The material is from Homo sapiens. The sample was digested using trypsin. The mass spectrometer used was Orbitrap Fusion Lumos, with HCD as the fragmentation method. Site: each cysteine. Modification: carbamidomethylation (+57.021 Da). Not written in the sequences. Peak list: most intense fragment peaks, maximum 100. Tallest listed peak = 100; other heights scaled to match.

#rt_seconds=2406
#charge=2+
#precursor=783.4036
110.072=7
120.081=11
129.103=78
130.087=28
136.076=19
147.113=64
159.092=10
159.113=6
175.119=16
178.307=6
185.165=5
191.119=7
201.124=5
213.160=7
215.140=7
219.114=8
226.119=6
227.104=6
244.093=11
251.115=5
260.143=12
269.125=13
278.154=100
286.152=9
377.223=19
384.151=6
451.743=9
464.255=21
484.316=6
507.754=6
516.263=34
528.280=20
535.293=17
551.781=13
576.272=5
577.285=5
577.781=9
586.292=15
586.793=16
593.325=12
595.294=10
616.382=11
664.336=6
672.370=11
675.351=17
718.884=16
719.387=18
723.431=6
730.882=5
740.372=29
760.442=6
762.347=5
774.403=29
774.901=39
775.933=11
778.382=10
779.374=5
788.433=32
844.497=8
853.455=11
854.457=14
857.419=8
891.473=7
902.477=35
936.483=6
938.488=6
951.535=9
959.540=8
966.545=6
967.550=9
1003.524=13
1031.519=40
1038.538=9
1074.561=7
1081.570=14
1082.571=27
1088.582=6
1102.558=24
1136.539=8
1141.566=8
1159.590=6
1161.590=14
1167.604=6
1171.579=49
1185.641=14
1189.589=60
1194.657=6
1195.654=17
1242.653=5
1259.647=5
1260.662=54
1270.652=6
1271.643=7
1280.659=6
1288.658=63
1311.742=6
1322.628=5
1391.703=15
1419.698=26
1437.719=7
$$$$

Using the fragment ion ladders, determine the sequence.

The precursor is at m/z 783.4036, its charge is 2+, and its neutral mass is 1564.793 Da.

From a start of water plus a proton (19.018), the y ions read from the C-terminal end:
y1 147.113: +128.095 = K
y2 278.154: +131.041 = M
y3 377.223: +99.069 = V
y4 464.255: +87.032 = S
y5 535.293: +71.038 = A
y6 664.336: +129.043 = E
y7 778.382: +114.046 = N
y9 1038.538: +260.156 = a gap that may be F + L/I (this step gives no order)
y11 1280.659: +242.121 = a gap that may be E + L/I, or K + N, or N + Q (this step gives no order)
Taking the last y ion from MH+ leaves 285.14 = a gap that may be E + R, or V + W (this step gives no order)

b ladder from the N-terminus, baseline proton = 1.007:
b2 286.152: +285.145 = a gap that may be E + R, or V + W (this step gives no order)
b4 528.280: +242.128 = a gap that may be E + L/I, or K + N (this step gives no order)
b5 675.351: +147.071 = F
b6 788.433: +113.082 = L/I
b7 902.477: +114.044 = N
b8 1031.519: +129.042 = E
b9 1102.558: +71.039 = A
b10 1189.589: +87.031 = S
b11 1288.658: +99.069 = V
b12 1419.698: +131.040 = M
Whole peptide (MH+, less water) minus the last b ion: 128.09 = K

Together the steps give (285.145 Da)(242.128 Da)FLNEASVMK, with each open stretch written as its mass. I and L are not distinguished.

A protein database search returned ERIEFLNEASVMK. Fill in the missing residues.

Gap 285.145 -> ER (285.144)
Gap 242.128 -> IE (242.127)
Whole peptide: calculated 1564.792 Da, measured 1564.793.

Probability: 99%
Ions assigned: F immonium 120.081, y1-H2O 129.103, y1-NH3 130.087, y1 147.113, NE internal 244.093, y2-H2O 260.143, b2-NH3 269.125, y2 278.154, b2 286.152, y3 377.223, b7++ 451.743, y4 464.255, b8-NH3++ 507.754, b8++ 516.263, b4 528.280, y5 535.293, b9++ 551.781, b10-H2O++ 586.292, b10-H2O++ isotope 586.793, b10++ 595.294, y6 664.336, b5 675.351, y12++ 718.884, y12++ isotope 719.387, a6 760.442, prec-H2O++ 774.403, prec-H2O++ isotope 774.901, y7 778.382, b6 788.433, b7 902.477, a8 1003.524, b8 1031.519, y9 1038.538, a9 1074.561, b9 1102.558, a10 1161.590, b10-H2O 1171.579, b10 1189.589, a11 1260.662, b11-H2O 1270.652, b11-NH3 1271.643, y11 1280.659, b11 1288.658, a12 1391.703, b12 1419.698
Further peaks fit a co-eluting peptide: ELKIDIIPNPQER, 2+, precursor 782.94. Ions: y1 175.119, b4 484.316, y6 740.372, y7 853.455, y8 966.545, y9 1081.570, y10 1194.657